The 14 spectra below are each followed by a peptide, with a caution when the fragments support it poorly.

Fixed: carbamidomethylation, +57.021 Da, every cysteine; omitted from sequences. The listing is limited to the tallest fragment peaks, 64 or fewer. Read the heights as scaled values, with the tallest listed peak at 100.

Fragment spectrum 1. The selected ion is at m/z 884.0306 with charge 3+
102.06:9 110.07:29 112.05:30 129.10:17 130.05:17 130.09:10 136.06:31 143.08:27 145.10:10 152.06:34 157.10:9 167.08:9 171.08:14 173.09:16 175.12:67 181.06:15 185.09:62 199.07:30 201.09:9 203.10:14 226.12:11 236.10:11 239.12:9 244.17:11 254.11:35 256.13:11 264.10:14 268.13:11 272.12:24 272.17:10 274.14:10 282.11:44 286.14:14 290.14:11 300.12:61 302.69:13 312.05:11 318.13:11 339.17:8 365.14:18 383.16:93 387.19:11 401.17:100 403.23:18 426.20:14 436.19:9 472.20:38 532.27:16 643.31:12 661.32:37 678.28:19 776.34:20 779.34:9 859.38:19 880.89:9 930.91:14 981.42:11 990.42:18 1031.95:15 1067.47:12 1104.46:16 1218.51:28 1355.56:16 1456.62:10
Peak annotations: 401.17 -> b4-H2O | 175.12 -> y1 | 185.09 -> internal TT-H2O | 300.12 -> b3-H2O | 472.20 -> b5-H2O | 661.32 -> y5 | 199.07 -> b2-H2O | 110.07 -> imm(H) | 1218.51 -> y10-H3PO4 | 776.34 -> y6 | 678.28 -> y11-H3PO4²⁺ | 859.38 -> y7-H3PO4 | 403.23 -> y3 | 990.42 -> y8-H3PO4 | 130.05 -> b1 | 173.09 -> internal TA | 1104.46 -> y9-H3PO4 | 1355.56 -> y11-H3PO4 | 532.27 -> y4 | 1031.95 -> y18-H3PO4²⁺ | 203.10 -> internal TT | 930.91 -> y16-H3PO4²⁺ | 643.31 -> y5-H2O | 1067.47 -> y19-H3PO4²⁺ | 290.14 -> y2 | 318.13 -> b3 | 981.42 -> y17-H3PO4²⁺ | 256.13 -> internal TTA-H2O | 1456.62 -> y12-H3PO4 | 274.14 -> internal TTA | 145.10 -> internal TA-CO | 102.06 -> a1 | 239.12 -> internal TH | 779.34 -> y13-H3PO4²⁺
Putative IDs: {"[+42.0106]-SSTTATTTTTTTHNNMT[+79.9663]DEELDR": "confident, 99%"}
Error: -1.9 ppm
Matched intensity: 58%
Neutral mass: 2649.070 Da

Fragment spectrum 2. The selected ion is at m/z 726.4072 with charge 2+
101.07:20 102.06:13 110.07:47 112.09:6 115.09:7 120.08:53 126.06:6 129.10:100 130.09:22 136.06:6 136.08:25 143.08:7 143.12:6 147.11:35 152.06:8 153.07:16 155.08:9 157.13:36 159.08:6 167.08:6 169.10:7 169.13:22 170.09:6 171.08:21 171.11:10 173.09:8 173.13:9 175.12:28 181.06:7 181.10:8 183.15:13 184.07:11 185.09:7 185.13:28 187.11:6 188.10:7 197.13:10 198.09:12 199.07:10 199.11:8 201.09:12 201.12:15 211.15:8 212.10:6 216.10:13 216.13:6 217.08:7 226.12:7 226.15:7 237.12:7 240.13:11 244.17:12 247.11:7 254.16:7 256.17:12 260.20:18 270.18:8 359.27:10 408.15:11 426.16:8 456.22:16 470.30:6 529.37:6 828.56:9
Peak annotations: 129.10 -> y1-H2O | 147.11 -> y1 | 136.08 -> imm(Y) | 130.09 -> y1-NH3 | 101.07 -> a1 | 260.20 -> y2 | 216.10 -> b2 | 198.09 -> b2-H2O | 199.07 -> b2-NH3 | 359.27 -> y3 | 828.56 -> y8 | 270.18 -> internal VAV | 188.10 -> a2 | 529.37 -> y5
Putative IDs: {"QSGSTYSLVAVVLK": "probable, 90%"}
Error: -2.3 ppm
Matched intensity: 33%
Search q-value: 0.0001
Neutral mass: 1450.800 Da

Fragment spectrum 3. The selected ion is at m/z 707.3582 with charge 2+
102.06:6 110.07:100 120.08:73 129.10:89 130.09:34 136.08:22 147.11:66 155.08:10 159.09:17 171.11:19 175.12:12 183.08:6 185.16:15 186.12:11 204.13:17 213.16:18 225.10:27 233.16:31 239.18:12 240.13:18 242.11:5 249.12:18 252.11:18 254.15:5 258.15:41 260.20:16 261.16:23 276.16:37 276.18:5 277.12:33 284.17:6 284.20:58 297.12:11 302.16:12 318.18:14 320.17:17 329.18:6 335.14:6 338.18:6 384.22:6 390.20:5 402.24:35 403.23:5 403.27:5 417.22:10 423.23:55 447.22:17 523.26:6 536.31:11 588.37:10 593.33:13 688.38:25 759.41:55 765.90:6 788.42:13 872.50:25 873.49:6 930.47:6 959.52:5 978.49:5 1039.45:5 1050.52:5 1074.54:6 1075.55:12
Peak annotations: 759.41 -> y8 | 688.38 -> y7 | 872.50 -> y9 | 175.12 -> y1 | 417.22 -> y4 | 102.06 -> a1 | 959.52 -> y10
Putative IDs: {"ENGPGSIASALNGAR": "probable, 90%"}
Error: +0.7 ppm
Matched intensity: 11%
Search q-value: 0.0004
Neutral mass: 1412.702 Da

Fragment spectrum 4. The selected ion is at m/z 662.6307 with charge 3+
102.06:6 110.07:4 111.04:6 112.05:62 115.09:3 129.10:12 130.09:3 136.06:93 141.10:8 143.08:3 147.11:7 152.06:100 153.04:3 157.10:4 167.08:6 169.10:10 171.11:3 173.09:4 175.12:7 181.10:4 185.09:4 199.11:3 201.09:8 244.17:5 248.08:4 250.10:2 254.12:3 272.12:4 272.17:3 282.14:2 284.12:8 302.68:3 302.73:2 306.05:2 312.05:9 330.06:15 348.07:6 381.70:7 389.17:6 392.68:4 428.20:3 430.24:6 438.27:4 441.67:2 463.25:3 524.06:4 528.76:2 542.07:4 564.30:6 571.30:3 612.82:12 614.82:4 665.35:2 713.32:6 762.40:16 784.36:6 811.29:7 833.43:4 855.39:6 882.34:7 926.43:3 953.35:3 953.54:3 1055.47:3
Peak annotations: 762.40 -> y8 | 129.10 -> y1-H2O | 882.34 -> b8 | 811.29 -> b7 | 147.11 -> y1 | 381.70 -> y8²⁺ | 564.30 -> y6 | 855.39 -> b9-H3PO4 | 784.36 -> b8-H3PO4 | 102.06 -> imm(E) | 713.32 -> b7-H3PO4 | 833.43 -> y9 | 392.68 -> b8-H3PO4²⁺ | 926.43 -> b10-H3PO4 | 130.09 -> y1-NH3 | 428.20 -> b9-H3PO4²⁺ | 1055.47 -> b11-H3PO4 | 463.25 -> y5 | 665.35 -> y7 | 441.67 -> b8²⁺
Putative IDs: {"RAVSS[+79.9663]DDAAAEAPTTSSAAK": "possible, 50%", "RAVS[+79.9663]SDDAAAEAPTTSSAAK": "possible, 45%"}
Localization is not certain.
Neutral mass: 1984.870 Da

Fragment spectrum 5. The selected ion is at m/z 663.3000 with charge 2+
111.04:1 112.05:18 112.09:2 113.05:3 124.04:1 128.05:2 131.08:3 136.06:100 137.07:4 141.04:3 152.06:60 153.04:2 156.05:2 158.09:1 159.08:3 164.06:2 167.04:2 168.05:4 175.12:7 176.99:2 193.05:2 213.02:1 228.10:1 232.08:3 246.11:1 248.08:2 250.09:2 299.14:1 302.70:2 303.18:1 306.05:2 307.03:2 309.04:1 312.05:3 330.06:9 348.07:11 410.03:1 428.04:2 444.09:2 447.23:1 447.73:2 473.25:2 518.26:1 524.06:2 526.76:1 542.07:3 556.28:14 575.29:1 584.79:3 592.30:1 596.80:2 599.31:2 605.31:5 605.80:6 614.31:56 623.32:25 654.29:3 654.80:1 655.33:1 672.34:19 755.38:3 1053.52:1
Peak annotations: 614.31 -> precursor-H3PO4²⁺ | 672.34 -> y7 | 556.28 -> b6-H3PO4 | 175.12 -> y1 | 159.08 -> b2 | 131.08 -> a2 | 755.38 -> y8-H3PO4 | 473.25 -> b5 | 112.09 -> imm(R-NH3) | 518.26 -> y5 | 447.23 -> y4 | 1053.52 -> b12-H3PO4 | 158.09 -> y1-NH3 | 303.18 -> y2 | 228.10 -> b3-H2O | 246.11 -> b3 | 299.14 -> b4-H2O | 575.29 -> y6
Putative IDs: {"SASART[+79.9663]PGAGSQR": "confident, 99%"}
Error: -2.3 ppm
Matched intensity: 28%
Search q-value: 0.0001
Neutral mass: 1324.585 Da

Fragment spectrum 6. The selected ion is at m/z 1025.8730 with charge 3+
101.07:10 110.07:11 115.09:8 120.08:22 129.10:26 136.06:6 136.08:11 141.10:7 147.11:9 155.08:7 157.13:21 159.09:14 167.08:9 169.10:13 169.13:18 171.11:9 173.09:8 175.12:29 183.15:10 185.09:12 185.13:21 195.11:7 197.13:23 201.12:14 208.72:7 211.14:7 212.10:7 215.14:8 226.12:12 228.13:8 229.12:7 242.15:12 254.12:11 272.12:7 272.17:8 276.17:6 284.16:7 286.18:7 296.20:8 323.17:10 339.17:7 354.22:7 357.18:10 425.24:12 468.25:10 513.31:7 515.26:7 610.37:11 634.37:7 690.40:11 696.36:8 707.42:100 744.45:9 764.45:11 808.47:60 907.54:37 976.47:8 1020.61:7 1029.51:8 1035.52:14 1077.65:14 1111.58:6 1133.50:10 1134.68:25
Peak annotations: 707.42 -> y6 | 808.47 -> y7 | 907.54 -> y8 | 175.12 -> y1 | 1077.65 -> y10 | 1035.52 -> b11-H3PO4 | 425.24 -> internal PVVE | 690.40 -> y6-NH3 | 254.12 -> internal PSS-H2O | 610.37 -> y5 | 468.25 -> internal PVPSS | 1133.50 -> b11 | 357.18 -> internal ELGG | 101.07 -> imm(Q) | 323.17 -> internal PPQ | 228.13 -> internal LGG | 296.20 -> internal PVV | 272.12 -> internal PSS | 354.22 -> y6²⁺ | 284.16 -> internal SPV | 634.37 -> internal PRPSPV | 513.31 -> y4
Putative IDs: {"GSTSS[+79.9663]PRPSPVPSSPVVELGGLVTPPPQIR": "possible, 40%", "GSTSSPRPS[+79.9663]PVPSSPVVELGGLVTPPPQIR": "unlikely, 25%", "GSTS[+79.9663]SPRPSPVPSSPVVELGGLVTPPPQIR": "unlikely, 10%", "GS[+79.9663]TSSPRPSPVPSSPVVELGGLVTPPPQIR": "unlikely, 10%", "another sequence or form": "unlikely, 15%"}
Localization is not certain.
Neutral mass: 3074.597 Da

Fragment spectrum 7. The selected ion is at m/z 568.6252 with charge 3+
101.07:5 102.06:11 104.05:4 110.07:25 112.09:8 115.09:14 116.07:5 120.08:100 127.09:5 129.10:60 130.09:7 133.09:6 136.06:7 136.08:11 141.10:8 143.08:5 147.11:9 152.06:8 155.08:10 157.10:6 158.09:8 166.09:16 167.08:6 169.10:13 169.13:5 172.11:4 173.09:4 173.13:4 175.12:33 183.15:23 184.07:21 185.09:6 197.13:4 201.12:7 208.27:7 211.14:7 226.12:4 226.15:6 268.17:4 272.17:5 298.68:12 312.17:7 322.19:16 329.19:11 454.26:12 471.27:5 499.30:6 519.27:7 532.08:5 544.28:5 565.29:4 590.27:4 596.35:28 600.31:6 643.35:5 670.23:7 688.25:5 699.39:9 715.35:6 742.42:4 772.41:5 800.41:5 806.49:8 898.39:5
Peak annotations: 175.12 -> y1 | 596.35 -> y6 | 298.68 -> y6²⁺ | 136.08 -> imm(Y) | 329.19 -> y3 | 112.09 -> imm(R-NH3) | 806.49 -> y8 | 158.09 -> y1-NH3 | 312.17 -> y3-NH3 | 670.23 -> b5-H2O | 499.30 -> y5 | 898.39 -> b7 | 800.41 -> b7-H3PO4 | 688.25 -> b5 | 590.27 -> b5-H3PO4
Putative IDs: {"RYSNS[+79.9663]PIPLPAVPGR": "possible, 50%", "RYS[+79.9663]NSPIPLPAVPGR": "unlikely, 35%", "another sequence or form": "unlikely, 15%"}
Localization is not certain.
Neutral mass: 1702.854 Da

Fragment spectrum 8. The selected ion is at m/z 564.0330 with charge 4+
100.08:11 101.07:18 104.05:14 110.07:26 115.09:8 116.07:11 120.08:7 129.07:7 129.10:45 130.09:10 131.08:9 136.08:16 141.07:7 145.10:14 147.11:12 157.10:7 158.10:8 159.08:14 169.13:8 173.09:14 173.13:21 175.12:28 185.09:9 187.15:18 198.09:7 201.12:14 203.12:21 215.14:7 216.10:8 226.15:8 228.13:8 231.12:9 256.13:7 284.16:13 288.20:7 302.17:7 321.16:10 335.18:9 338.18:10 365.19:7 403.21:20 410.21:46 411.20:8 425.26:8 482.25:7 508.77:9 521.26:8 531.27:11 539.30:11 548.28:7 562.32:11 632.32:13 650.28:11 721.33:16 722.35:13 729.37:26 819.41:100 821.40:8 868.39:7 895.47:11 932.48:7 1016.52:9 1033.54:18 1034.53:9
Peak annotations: 819.41 -> y6 | 410.21 -> y6²⁺ | 175.12 -> y1 | 110.07 -> imm(H) | 101.07 -> imm(Q) | 1033.54 -> y8 | 145.10 -> a2 | 173.09 -> b2 | 722.35 -> y5 | 284.16 -> internal TVT-H2O | 562.32 -> y4 | 1016.52 -> y8-NH3 | 216.10 -> internal GTG | 425.26 -> y3 | 256.13 -> b3-H2O | 302.17 -> internal TVT | 198.09 -> internal GTG-H2O | 288.20 -> y2
Putative IDs: {"ATTGTGTGSASQTVTIPCHHIR": "probable, 90%"}
Error: +2.7 ppm
Matched intensity: 40%
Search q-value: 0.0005
Neutral mass: 2252.103 Da

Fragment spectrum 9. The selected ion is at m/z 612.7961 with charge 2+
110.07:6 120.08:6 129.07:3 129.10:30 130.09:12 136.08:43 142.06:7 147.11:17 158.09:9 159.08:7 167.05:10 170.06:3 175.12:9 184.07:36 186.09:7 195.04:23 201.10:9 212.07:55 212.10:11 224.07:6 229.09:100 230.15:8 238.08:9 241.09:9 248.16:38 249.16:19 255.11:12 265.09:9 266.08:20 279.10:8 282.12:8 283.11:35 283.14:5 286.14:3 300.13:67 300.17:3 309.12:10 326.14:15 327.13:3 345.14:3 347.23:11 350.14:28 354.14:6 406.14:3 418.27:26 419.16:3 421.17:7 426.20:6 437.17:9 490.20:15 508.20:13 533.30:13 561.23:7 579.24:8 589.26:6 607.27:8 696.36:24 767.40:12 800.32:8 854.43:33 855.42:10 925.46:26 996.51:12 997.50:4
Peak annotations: 229.09 -> b2 | 300.13 -> b3 | 212.07 -> b2-NH3 | 136.08 -> imm(Y) | 248.16 -> y2 | 283.11 -> b3-NH3 | 854.43 -> y8 | 129.10 -> y1-H2O | 350.14 -> internal AYD | 925.46 -> y9 | 418.27 -> y4 | 696.36 -> y6 | 147.11 -> y1 | 533.30 -> y5 | 767.40 -> y7 | 130.09 -> y1-NH3 | 996.51 -> y10 | 347.23 -> y3 | 201.10 -> a2 | 437.17 -> internal SAYD | 158.09 -> internal NA-CO | 282.12 -> b3-H2O | 230.15 -> y2-H2O | 279.10 -> internal YD | 159.08 -> internal AS | 186.09 -> internal NA | 421.17 -> internal AYDA | 354.14 -> b4-NH3 | 286.14 -> internal DAV
Putative IDs: {"NNAASAYDAVTK": "confident, 99%"}
Error: -0.5 ppm
Matched intensity: 67%
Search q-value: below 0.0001
Neutral mass: 1223.578 Da

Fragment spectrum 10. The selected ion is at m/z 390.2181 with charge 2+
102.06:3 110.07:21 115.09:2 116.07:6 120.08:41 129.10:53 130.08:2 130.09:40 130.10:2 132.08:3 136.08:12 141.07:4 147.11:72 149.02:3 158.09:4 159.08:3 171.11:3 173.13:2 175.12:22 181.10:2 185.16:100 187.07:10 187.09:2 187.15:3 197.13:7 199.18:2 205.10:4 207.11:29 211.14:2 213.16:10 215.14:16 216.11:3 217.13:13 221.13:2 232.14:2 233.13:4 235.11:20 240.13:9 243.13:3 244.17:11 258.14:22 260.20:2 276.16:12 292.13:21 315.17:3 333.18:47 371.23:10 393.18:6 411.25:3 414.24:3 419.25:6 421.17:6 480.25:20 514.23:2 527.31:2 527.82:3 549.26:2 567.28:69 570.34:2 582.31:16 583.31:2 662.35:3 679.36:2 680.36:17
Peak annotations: 185.16 -> a2 | 147.11 -> y1 | 567.28 -> y5 | 129.10 -> y1-H2O | 333.18 -> y3 | 120.08 -> imm(F) | 130.09 -> y1-NH3 | 207.11 -> internal SF-CO | 258.14 -> y2-H2O | 292.13 -> internal SFG | 235.11 -> internal SF | 480.25 -> y4 | 680.36 -> y6 | 276.16 -> y2 | 213.16 -> b2 | 187.07 -> internal GE | 205.10 -> internal FG | 159.08 -> internal GE-CO | 102.06 -> imm(E) | 315.17 -> y3-H2O | 662.35 -> y6-H2O
Putative IDs: {"VISFGEK": "confident, 99%"}
Error: -1.1 ppm
Matched intensity: 71%
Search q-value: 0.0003
Neutral mass: 778.422 Da

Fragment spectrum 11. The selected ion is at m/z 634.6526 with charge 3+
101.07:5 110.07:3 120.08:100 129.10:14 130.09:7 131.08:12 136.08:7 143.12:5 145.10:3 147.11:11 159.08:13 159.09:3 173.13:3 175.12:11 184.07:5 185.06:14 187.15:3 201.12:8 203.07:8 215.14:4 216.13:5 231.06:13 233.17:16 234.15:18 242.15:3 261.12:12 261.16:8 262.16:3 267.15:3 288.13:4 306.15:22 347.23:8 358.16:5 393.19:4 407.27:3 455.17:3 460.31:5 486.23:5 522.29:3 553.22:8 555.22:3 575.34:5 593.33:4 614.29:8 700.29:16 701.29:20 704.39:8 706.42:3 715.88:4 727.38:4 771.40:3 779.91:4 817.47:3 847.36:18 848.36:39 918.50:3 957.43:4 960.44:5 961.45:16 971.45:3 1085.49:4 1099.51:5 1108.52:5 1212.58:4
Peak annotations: 234.15 -> y2 | 129.10 -> y1-H2O | 231.06 -> b2 | 147.11 -> y1 | 347.23 -> y3 | 704.39 -> y6 | 203.07 -> a2 | 130.09 -> y1-NH3 | 460.31 -> y4 | 216.13 -> y2-H2O | 101.07 -> imm(Q) | 575.34 -> y5 | 957.43 -> b8 | 779.91 -> y13²⁺ | 715.88 -> y12²⁺ | 1085.49 -> b9 | 455.17 -> b4-NH3 | 817.47 -> y7 | 771.40 -> y13-NH3²⁺
Putative IDs: {"DDLQDRVDQLEDILSK": "confident, 99%"}
Error: -1.0 ppm
Matched intensity: 23%
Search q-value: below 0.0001
Neutral mass: 1900.936 Da

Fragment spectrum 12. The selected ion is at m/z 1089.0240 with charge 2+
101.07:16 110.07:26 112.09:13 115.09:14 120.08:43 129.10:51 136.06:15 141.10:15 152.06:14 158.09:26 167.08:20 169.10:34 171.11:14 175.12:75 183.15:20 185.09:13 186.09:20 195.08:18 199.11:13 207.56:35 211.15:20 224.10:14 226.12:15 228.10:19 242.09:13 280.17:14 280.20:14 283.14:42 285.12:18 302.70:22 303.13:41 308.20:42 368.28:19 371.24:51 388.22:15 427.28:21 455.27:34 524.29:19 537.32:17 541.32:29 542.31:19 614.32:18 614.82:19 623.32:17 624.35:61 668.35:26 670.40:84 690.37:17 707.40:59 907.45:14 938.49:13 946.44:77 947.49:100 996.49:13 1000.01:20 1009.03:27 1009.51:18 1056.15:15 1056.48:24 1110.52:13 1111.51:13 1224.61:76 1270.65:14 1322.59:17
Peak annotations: 947.49 -> y18-H3PO4²⁺ | 670.40 -> internal PPLFSK | 1224.61 -> y12-H3PO4 | 175.12 -> y1 | 624.35 -> y6-H3PO4 | 371.24 -> y3 | 120.08 -> imm(F) | 308.20 -> internal PPL | 283.14 -> b3 | 455.27 -> internal PPLF | 158.09 -> a2 | 186.09 -> b2 | 1322.59 -> y12 | 537.32 -> y5-H3PO4 | 623.32 -> b6-NH3 | 996.49 -> y18²⁺ | 112.09 -> imm(R-NH3)
Putative IDs: {"NAPPLFSKPSGPFDSPS[+79.9663]PVR": "likely, 80%", "NAPPLFSKPSGPFDS[+79.9663]PSPVR": "unlikely, 10%"}
Localization is not certain.
Neutral mass: 2176.033 Da

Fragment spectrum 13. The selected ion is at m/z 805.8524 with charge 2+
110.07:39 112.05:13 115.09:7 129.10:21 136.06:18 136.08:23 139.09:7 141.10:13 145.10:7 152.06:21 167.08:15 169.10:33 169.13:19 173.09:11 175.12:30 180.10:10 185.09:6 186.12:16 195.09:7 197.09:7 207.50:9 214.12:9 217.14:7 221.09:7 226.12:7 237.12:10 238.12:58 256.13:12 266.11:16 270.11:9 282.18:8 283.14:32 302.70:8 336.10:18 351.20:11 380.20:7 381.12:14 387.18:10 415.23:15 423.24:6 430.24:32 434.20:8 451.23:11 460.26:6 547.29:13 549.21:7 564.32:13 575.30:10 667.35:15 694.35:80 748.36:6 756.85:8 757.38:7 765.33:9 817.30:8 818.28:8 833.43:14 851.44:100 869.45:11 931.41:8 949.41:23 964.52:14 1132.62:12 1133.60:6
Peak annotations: 851.44 -> y9-H3PO4 | 238.12 -> internal SPA-H2O | 430.24 -> y4 | 283.14 -> b3-H3PO4 | 175.12 -> y1 | 949.41 -> y9 | 336.10 -> internal S[+79.9663]PA | 186.12 -> a2 | 667.35 -> y7-H3PO4 | 964.52 -> y10-H3PO4 | 381.12 -> b3 | 564.32 -> b6-H3PO4 | 1132.62 -> y12-H3PO4 | 256.13 -> internal SPA | 451.23 -> b5-H3PO4 | 214.12 -> b2 | 765.33 -> y7 | 282.18 -> internal PAL | 931.41 -> y9-H2O | 380.20 -> b4-H3PO4 | 549.21 -> b5 | 197.09 -> b2-NH3
Putative IDs: {"NVS[+79.9663]PALPSPAS[+79.9663]PTGR": "confident, 98%"}
Error: -0.0 ppm
Matched intensity: 44%
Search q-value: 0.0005
Neutral mass: 1609.690 Da

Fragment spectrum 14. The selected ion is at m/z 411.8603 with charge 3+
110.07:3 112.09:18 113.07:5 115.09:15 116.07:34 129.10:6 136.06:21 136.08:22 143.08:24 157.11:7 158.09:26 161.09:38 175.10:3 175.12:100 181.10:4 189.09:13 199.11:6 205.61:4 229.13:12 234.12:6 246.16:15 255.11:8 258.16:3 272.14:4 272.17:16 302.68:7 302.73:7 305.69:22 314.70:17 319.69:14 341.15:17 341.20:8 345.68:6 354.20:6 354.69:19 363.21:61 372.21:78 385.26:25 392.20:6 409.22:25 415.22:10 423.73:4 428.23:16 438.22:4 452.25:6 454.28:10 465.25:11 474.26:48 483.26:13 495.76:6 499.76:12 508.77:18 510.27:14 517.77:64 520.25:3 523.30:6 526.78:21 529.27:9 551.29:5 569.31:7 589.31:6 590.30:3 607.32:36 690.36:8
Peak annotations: 175.12 -> y1 | 517.77 -> y9-H3PO4²⁺ | 474.26 -> y8-H3PO4²⁺ | 161.09 -> a2 | 607.32 -> y5 | 158.09 -> y1-NH3 | 409.22 -> y3 | 136.08 -> imm(Y) | 112.09 -> imm(R-NH3) | 428.23 -> b4-H2O | 246.16 -> y2 | 510.27 -> y4 | 189.09 -> b2 | 229.13 -> y2-NH3 | 529.27 -> b5-H3PO4 | 690.36 -> y6-H3PO4 | 157.11 -> y1-H2O | 589.31 -> y5-H2O | 345.68 -> y6-H3PO4²⁺ | 199.11 -> internal PT | 423.73 -> y7-H3PO4²⁺ | 181.10 -> internal PT-H2O | 258.16 -> internal TR
Putative IDs: {"TSTRT[+79.9663]PTYAR": "probable, 85%", "TST[+79.9663]RTPTYAR": "unlikely, 10%"}
Localization is not certain.
Error: +3.2 ppm
Matched intensity: 47%
Neutral mass: 1232.559 Da

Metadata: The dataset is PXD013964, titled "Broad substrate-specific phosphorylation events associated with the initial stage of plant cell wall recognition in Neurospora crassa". Source organism: Neurospora crassa. enzyme=trypsin. The instrument used was Q Exactive.